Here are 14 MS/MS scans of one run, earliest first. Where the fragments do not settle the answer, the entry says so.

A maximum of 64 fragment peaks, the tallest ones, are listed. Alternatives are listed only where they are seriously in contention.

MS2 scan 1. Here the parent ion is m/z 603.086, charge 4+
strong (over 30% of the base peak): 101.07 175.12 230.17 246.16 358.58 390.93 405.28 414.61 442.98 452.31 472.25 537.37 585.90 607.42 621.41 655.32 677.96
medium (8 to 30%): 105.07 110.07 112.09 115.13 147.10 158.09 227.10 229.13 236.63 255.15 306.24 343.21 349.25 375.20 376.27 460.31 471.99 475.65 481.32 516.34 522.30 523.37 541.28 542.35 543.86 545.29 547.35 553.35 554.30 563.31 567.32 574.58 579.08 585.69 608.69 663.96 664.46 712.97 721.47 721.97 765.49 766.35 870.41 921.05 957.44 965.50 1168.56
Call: [+229.1629]-K[+229.1629]K[+229.1629]EPAISSQNS[+79.9663]PEAR [high]
Protein match: Transcription elongation factor A protein 1 (Tcea1, P10711); Stretches of unproven order: K1-E3, S8-S11
Fragment annotation: immonium Q 101.07, immonium R-NH3 112.09, y1-NH3 158.09, y1 175.12, int. EP 227.10, y2-NH3 229.13, intact tag 230.17, y4 2+ 236.63, y2 246.16, b3 3+ 358.58, y3 375.20, b4 3+ 390.93, b5 3+ 414.61, b6 3+ 452.31, y4 472.25, b7 3+ 481.32, b3 2+ 537.37, y5-H3PO4 541.28, b4 2+ 585.90, b5 2+ 621.41, y6-H3PO4 655.32, b6 2+ 677.96, b7 2+ 721.47, b7 2+ iso1 721.97, y8-H3PO4 870.41, y9-H3PO4 957.44

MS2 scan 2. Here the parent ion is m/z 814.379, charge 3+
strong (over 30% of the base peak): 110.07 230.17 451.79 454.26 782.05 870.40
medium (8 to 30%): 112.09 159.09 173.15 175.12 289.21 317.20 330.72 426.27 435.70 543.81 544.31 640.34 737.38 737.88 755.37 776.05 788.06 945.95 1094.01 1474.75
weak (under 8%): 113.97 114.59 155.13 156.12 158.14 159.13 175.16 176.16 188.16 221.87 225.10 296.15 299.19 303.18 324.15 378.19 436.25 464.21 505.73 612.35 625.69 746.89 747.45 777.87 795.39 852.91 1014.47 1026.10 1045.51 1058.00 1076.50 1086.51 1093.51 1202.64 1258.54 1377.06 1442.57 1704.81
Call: [+229.1629]-SHWDDGTNDS[+79.9663]DLEK[+229.1629]GAR [medium]; else [+229.1629]-SHWDDGT[+79.9663]NDSDLEK[+229.1629]GAR [very low]
These differ only in where the modification sits.
Protein match: Microtubule-associated protein 1A (Map1a, Q9QYR6)
Fragment annotation, taking the likeliest candidate: immonium H 110.07, immonium R-NH3 112.09, immonium W 159.09, y1 175.12, intact tag 230.17, a1 289.21, int. HW-CO 296.15, y3 303.18, b1 317.20, int. HW 324.15, y4 2+ 330.72, b4 2+ 378.19, a2 426.27, b5 2+ 435.70, b2-H2O 436.25, y6 2+ 451.79, b2 454.26, b6 2+ 464.21, b7-H2O 2+ 505.73, y8-H3PO4 2+ 543.81, y8-H3PO4 2+ iso1 544.31, a3 612.35, b3 640.34, y12-H3PO4 2+ 737.38, y12-H3PO4 2+ iso1 737.88, b4 755.37, b5 870.40

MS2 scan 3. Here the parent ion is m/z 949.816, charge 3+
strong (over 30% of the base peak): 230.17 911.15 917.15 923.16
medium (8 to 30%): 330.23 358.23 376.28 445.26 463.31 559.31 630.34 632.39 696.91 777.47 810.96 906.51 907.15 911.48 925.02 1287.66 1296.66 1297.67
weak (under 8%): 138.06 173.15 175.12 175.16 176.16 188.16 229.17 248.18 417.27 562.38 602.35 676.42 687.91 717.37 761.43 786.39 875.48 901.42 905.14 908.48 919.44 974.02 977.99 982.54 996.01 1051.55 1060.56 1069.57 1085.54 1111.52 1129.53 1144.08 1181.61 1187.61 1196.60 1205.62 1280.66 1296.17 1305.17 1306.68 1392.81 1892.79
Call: [+229.1629]-QSNASS[+79.9663]DVEVEEK[+229.1629]ETNVSK[+229.1629] [high]
Protein match: PC4 and SFRS1-interacting protein (Psip1, Q99JF8); Stretches of unproven order: none
Fragment annotation: intact tag 230.17, a1 330.23, b1 358.23, y1 376.28, a2 417.27, b2 445.26, y2 463.31, b3 559.31, y3 562.38, a4 602.35, b4 630.34, y7 2+ 632.39, y4 676.42, y8-H2O 2+ 687.91, y8 2+ 696.91, b5 717.37, y9 2+ 761.43, y5 777.47, b6-H3PO4 786.39, y10 2+ 810.96, y11 2+ 875.48, b7-H3PO4 901.42, y6 906.51, precursor-H3PO4 3+ 917.15, y12 2+ 925.02, y13-NH3 2+ 974.02, y13 2+ 982.54, y15-H3PO4 2+ 1060.56, b9-H3PO4 1129.53, b17-H3PO4 2+ 1144.08, y8 1392.81

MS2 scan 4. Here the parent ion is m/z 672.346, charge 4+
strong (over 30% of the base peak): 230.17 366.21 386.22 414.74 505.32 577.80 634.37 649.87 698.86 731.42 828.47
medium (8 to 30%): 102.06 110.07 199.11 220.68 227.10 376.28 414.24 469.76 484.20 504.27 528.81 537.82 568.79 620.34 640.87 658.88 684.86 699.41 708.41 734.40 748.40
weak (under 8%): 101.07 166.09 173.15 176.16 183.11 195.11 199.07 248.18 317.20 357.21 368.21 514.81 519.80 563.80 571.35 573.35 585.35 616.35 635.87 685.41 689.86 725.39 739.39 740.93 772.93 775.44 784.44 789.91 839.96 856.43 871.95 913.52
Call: [+229.1629]-SS[+79.9663]PK[+229.1629]SEIEVM[+15.9949]SEPPEEK[+229.1629] [fairly high]; else [+229.1629]-S[+79.9663]SPK[+229.1629]SEIEVM[+15.9949]SEPPEEK[+229.1629] [very low]
These differ only in where the modification sits.
Protein match: SLIT-ROBO Rho GTPase-activating protein 2 (Srgap2, Q91Z67); Stretches of unproven order: P3-K4, S5-E6, I7-E8, M10-E12
Fragment annotation, taking the likeliest candidate: immonium E 102.06, int. PP 195.11, int. EP-CO 199.11, int. EP 227.10, intact tag 230.17, b1 317.20, y4-H2O 2+ 357.21, y4 2+ 366.21, y1 376.28, b2-H3PO4 386.22, y5 2+ 414.74, b4 2+ 469.76, b2 484.20, b5-H2O 2+ 504.27, y2 505.32, b6-H3PO4 2+ 528.81, b6-H2O 2+ 568.79, b6 2+ 577.80, b7-H3PO4 2+ 585.35, y3-H2O 616.35, y3 634.37, b8-H3PO4 2+ 649.87, b8-H2O 2+ 689.86, b8 2+ 698.86, b9-H3PO4 2+ 699.41, y4 731.42, b9-H2O 2+ 739.39, b9 2+ 748.40, b10-H3PO4 2+ 772.93, y5 828.47, b11-H2O 2+ 856.43, int. PK[+229.1629]SEIE 913.52

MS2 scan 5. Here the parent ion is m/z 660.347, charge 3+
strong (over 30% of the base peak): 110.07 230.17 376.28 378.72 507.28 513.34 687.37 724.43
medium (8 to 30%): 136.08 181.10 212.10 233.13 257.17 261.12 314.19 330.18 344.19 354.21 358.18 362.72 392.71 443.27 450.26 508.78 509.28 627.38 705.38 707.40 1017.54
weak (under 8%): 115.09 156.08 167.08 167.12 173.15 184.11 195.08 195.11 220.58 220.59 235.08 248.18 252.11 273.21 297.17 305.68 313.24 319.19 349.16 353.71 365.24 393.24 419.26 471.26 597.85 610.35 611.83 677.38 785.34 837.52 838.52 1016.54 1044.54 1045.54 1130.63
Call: [+229.1629]-YGGPT[+79.9663]PPYIPNHK[+229.1629] [high]
Protein match: N-terminal EF-hand calcium-binding protein 2 (Necab2, Q91ZP9); Stretches of unproven order: P4-T5, P6-Y8
Fragment annotation: immonium H 110.07, immonium Y 136.08, int. PP-CO 167.12, int. PN-CO 184.11, int. PP 195.11, int. PN 212.10, intact tag 230.17, int. PY-CO 233.13, int. NH 252.11, y2 2+ 257.17, int. PY 261.12, y3-NH3 2+ 305.68, y3 2+ 314.19, int. PNH 349.16, y4-NH3 2+ 354.21, int. PPY 358.18, y4 2+ 362.72, a1 365.24, y1 376.28, b1 393.24, y5 2+ 419.26, b2 450.26, int. PPYI 471.26, b3 507.28, y2 513.34, y8 2+ 597.85, y3-NH3 610.35, y3 627.38, b5-H3PO4 687.37, y4-NH3 707.40, y4 724.43, b5 785.34, y5 837.52, b8-H3PO4 1044.54

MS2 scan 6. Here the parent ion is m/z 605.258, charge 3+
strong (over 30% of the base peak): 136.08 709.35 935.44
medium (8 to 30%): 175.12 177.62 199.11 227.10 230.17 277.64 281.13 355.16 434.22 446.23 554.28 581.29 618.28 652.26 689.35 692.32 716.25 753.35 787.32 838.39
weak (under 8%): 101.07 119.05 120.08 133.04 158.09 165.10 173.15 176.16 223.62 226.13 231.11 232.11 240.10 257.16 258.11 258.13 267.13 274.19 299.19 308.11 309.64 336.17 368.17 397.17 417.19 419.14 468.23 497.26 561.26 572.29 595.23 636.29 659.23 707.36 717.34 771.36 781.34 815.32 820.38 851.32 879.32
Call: [+229.1629]-S[+79.9663]M[+15.9949]DGYPEQFC[+57.0215]VR [high]
Protein match: Leucine-rich repeat-containing protein 7 (Lrrc7, Q80TE7); Stretches of unproven order: M2-D3
Fragment annotation: immonium Q 101.07, immonium F 120.08, immonium C(cam) 133.04, immonium Y 136.08, y1-NH3 158.09, y1 175.12, int. PE-CO 199.11, int. PE 227.10, intact tag 230.17, int. EQ-H2O 240.10, y2-NH3 257.16, int. EQ 258.11, y2 274.19, int. FC[+57.0215] 308.11, int. PEQ 355.16, b1 397.17, y3-NH3 417.19, y3 434.22, b2-H3PO4 446.23, y7 2+ 468.23, b3-H3PO4 561.26, y4 581.29, b3-CH4SO 595.23, b4-H3PO4 618.28, b4-CH4SO 652.26, b3 659.23, y5-NH3 692.32, y5 709.35, b4 716.25, b5-H3PO4 781.34, b5-CH4SO 815.32, y6-H2O 820.38, y6 838.39, a5 851.32, b5 879.32, y7 935.44

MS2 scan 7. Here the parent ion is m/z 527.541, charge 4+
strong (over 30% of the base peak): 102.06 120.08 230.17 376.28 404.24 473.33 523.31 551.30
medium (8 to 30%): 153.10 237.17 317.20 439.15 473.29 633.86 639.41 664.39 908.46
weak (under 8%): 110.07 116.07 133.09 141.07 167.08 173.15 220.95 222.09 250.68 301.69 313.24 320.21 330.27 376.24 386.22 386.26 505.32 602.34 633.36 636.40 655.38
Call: [+229.1629]-SSFLEDK[+229.1629]STT[+79.9663]PK[+229.1629] [low]; else [+229.1629]-SSFLEDK[+229.1629]ST[+79.9663]TPK[+229.1629] [very low]; else [+229.1629]-SSFLEDK[+229.1629]S[+79.9663]TTPK[+229.1629] [very low]
These differ only in where the modification sits.
Protein match: Microtubule-associated protein 1A (Map1a, Q9QYR6)
Fragment annotation, taking the likeliest candidate: immonium E 102.06, immonium F 120.08, intact tag 230.17, y2 2+ 237.17, b1 317.20, a2 376.24, y1 376.28, b2-H2O 386.22, b2 404.24, int. DK[+229.1629] 473.29, y2 473.33, a3 523.31, b3 551.30, int. EDK[+229.1629] 602.34, b7 2+ 633.36, b7 2+ iso1 633.86, a4 636.40, b4 664.39, b6 908.46

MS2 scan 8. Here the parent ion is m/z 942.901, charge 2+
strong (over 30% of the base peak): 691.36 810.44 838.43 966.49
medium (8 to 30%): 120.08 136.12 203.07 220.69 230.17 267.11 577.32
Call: [+229.1629]-FEAGGFQSS[+79.9663]QSTENS [very low]; else [+229.1629]-FEAGGFQSSQS[+79.9663]TENS [very low]; else [+229.1629]-FEAGGFQS[+79.9663]SQSTENS [very low]; else [+229.1629]-FEAGGFQSSQST[+79.9663]ENS [very low]
These differ only in where the modification sits.
Protein match: Cytochrome c oxidase assembly factor 6 homolog (Coa6, Q8BGD8)
Fragment annotation, taking the likeliest candidate: immonium F 120.08, y2-NH3 203.07, intact tag 230.17, b3 577.32, b5 691.36, a6 810.44, b6 838.43, b7 966.49

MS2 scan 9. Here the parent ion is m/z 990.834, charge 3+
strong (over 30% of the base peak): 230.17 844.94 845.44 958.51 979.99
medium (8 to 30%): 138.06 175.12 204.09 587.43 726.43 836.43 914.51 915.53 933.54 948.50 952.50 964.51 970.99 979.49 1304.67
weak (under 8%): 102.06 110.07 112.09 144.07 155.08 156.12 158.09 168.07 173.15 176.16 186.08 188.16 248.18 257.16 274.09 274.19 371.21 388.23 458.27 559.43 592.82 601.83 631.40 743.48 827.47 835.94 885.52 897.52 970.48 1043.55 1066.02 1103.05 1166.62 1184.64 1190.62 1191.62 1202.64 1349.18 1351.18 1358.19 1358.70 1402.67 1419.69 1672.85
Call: [+229.1629]-K[+229.1629]SS[+79.9663]GDGPDLRDNFESTGPLANVR [low]; else [+229.1629]-K[+229.1629]S[+79.9663]SGDGPDLRDNFESTGPLANVR [low]
These differ only in where the modification sits.
Protein match: Nitric oxide synthase 1 (Nos1, Q9Z0J4)
Fragment annotation, taking the likeliest candidate: immonium E 102.06, immonium R-NH3 112.09, int. GP 155.08, y1-NH3 158.09, y1 175.12, intact tag 230.17, y2-NH3 257.16, y2 274.19, y3-NH3 371.21, y3 388.23, b5-H3PO4 2+ 458.27, a1 559.43, b1 587.43, b8-H3PO4 2+ 592.82, y7 726.43, b3-H3PO4 743.48, y8 827.47, y15-H2O 2+ 835.94, y15-NH3 2+ 836.43, y15 2+ 844.94, y15 2+ iso1 845.44, y9 914.51, b5-H3PO4 915.53, y18-H2O 2+ 970.48, y18-NH3 2+ 970.99, y18 2+ 979.49, y10 1043.55, b8-H3PO4 1184.64, y11 1190.62, y11 iso1 1191.62, y12 1304.67, y13-NH3 1402.67, y13 1419.69

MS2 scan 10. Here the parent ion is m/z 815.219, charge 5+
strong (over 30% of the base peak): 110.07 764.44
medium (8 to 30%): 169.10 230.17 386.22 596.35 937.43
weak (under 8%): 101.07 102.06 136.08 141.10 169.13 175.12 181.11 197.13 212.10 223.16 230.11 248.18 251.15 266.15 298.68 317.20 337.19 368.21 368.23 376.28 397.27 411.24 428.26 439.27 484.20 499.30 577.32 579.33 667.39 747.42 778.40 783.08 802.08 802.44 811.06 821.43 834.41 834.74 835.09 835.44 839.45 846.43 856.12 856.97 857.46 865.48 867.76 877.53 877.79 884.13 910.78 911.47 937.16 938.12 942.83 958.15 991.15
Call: [+229.1629]-SS[+79.9663]PQLDPLRK[+229.1629]S[+79.9663]PTM[+15.9949]EQAVQTASAHLPAPAPVGR [medium]; else [+229.1629]-SS[+79.9663]PQLDPLRK[+229.1629]SPTM[+15.9949]EQAVQTAS[+79.9663]AHLPAPAPVGR [very low]
These differ only in where the modification sits.
Fragment annotation, taking the likeliest candidate: immonium Q 101.07, immonium E 102.06, immonium H 110.07, int. PA-CO 141.10, int. PA 169.10, int. PV-CO 169.13, y1 175.12, int. PV 197.13, int. QT-H2O 212.10, int. HL-CO 223.16, int. QT 230.11, intact tag 230.17, int. HL 251.15, int. PAP 266.15, y6 2+ 298.68, b1 317.20, int. PAPA 337.19, b2-H3PO4 386.22, y4-NH3 411.24, y4 428.26, y9 2+ 439.27, b2 484.20, y5 499.30, y6-NH3 579.33, y6 596.35, y7 667.39, y8-NH3 747.42, y8 764.44, b17 3+ 834.41, b17 3+ iso1 834.74, b6-H3PO4 839.45, b11-H3PO4 2+ 865.48, y9 877.53, b6 937.43

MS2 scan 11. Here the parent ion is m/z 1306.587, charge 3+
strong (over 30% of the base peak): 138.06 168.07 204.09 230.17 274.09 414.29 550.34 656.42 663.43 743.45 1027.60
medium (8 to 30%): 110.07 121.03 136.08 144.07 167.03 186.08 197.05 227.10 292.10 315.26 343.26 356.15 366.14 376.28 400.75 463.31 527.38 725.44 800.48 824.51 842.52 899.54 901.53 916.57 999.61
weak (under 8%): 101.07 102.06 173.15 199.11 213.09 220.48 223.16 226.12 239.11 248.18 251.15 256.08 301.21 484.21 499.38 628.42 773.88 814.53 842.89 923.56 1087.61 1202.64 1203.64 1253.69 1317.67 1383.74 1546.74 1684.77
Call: [+229.1629]-IALESVGQPEEQM[+15.9949]ESGNC[+57.0215]S[+79.9663]GGDDDWTHLSSK[+229.1629] [low]; else [+229.1629]-IALESVGQPEEQM[+15.9949]ES[+79.9663]GNC[+57.0215]SGGDDDWTHLSSK[+229.1629] [low]
These differ only in where the modification sits.
Protein match: Sequestosome-1 (Sqstm1, Q64337)
Fragment annotation, taking the likeliest candidate: immonium Q 101.07, immonium E 102.06, immonium H 110.07, int. PE-CO 199.11, int. HL-CO 223.16, int. QP 226.12, int. PE 227.10, intact tag 230.17, int. TH 239.11, int. HL 251.15, a1 315.26, b1 343.26, int. PEE 356.15, y1 376.28, y5 2+ 400.75, b2 414.29, y2 463.31, int. QPEE 484.21, a3 499.38, b3 527.38, y3 550.34, a4 628.42, b4 656.42, y4 663.43, b5-H2O 725.44, b5 743.45, y12 2+ 773.88, y5 800.48, a6 814.53, b6-H2O 824.51, b6 842.52, b7 899.54, y6 901.53, a8 999.61, b8 1027.60, y7 1087.61, y8 1202.64, y8 iso1 1203.64, b10 1253.69, y9 1317.67, y12 1546.74

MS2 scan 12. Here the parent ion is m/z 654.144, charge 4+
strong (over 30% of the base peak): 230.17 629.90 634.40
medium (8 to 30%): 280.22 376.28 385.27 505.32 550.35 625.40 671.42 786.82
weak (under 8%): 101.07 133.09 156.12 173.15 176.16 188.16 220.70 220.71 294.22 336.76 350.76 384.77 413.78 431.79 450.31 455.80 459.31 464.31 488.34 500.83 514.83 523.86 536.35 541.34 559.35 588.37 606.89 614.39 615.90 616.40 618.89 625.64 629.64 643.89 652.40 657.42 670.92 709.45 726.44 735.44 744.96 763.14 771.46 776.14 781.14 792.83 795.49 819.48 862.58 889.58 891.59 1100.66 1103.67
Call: [+229.1629]-K[+229.1629]IS[+79.9663]GTTALQEALK[+229.1629]EK[+229.1629] [high]
Stretches of unproven order: S3-L8
Fragment annotation: immonium Q 101.07, intact tag 230.17, b1 2+ 294.22, b2 2+ 350.76, y1 376.28, b3-H3PO4 2+ 385.27, b4-H3PO4 2+ 413.78, y3 2+ 431.79, b5-H3PO4 2+ 464.31, y4 2+ 488.34, y2 505.32, b6-H3PO4 2+ 514.83, y5 2+ 523.86, b7-H3PO4 2+ 550.35, y6 2+ 588.37, b8-H3PO4 2+ 606.89, precursor-H3PO4 4+ 629.64, y7-NH3 2+ 643.89, y7 2+ 652.40, b9-H3PO4 2+ 670.92, b10-H3PO4 2+ 735.44, y3 862.58

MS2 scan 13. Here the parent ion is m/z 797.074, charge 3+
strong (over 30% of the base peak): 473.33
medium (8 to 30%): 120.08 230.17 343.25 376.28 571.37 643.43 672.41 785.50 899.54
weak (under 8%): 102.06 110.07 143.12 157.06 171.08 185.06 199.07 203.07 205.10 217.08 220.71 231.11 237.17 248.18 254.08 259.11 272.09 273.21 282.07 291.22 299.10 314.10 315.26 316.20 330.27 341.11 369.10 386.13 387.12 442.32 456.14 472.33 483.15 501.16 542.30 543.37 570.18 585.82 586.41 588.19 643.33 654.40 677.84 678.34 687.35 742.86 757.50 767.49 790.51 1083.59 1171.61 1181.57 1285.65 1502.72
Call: [+229.1629]-IVETINS[+79.9663]DSDSEFGIPK[+229.1629] [fairly high]
Protein match: DNA topoisomerase 2-beta (Top2b, Q64511); Stretches of unproven order: S7-D8, S9-E12
Fragment annotation: immonium E 102.06, immonium F 120.08, int. DS-H2O 185.06, int. SE-H2O 199.07, int. DS 203.07, int. FG 205.10, int. SE 217.08, intact tag 230.17, y2 2+ 237.17, a1 315.26, b1 343.25, y1 376.28, b2 442.32, y2 473.33, a3 543.37, b3 571.37, y3 586.41, y4 643.43, b4-H2O 654.40, b4 672.41, a5 757.50, b5-H2O 767.49, b5 785.50, y5 790.51, b6 899.54, b8-H3PO4 1083.59, b8 1181.57, b10-H3PO4 1285.65

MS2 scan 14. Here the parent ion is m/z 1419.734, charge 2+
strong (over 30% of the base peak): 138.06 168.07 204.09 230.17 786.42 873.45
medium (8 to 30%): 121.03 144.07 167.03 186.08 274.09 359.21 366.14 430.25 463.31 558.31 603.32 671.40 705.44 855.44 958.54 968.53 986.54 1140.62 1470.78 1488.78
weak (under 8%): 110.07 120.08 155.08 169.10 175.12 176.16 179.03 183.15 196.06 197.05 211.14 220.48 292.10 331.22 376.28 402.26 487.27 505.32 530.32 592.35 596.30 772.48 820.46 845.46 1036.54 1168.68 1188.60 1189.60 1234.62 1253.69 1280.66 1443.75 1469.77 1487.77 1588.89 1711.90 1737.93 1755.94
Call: [+229.1629]-EAGALDSLPGIPLATS[+79.9663]SEDLEK[+229.1629]S [low]; else [+229.1629]-EAGALDSLPGIPLAT[+79.9663]SSEDLEK[+229.1629]S [very low]
These differ only in where the modification sits.
Protein match: Galanin peptides (Gal, P47212)
Fragment annotation, taking the likeliest candidate: intact tag 230.17, a1 331.22, b1 359.21, a2 402.26, b2 430.25, y2 463.31, b3 487.27, a4 530.32, b4 558.31, y3 592.35, b5 671.40, y4 705.44, b6 786.42, y5 820.46, a7 845.46, b7-H2O 855.44, b7 873.45, a8 958.54, b8-H2O 968.53, b8 986.54, y7 1036.54, b10 1140.62, b11 1253.69, y12-H3PO4 1487.77, y12-H3PO4 iso1 1488.78

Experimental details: The sample was prepared from Mus musculus. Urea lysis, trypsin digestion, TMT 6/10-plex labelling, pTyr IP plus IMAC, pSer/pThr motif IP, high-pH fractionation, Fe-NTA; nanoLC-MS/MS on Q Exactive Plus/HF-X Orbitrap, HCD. Conditions of this sample: method: TMT labelled, phosphopeptide enrichment, LC-MS/MS. Digestion: trypsin. Fragmentation by HCD.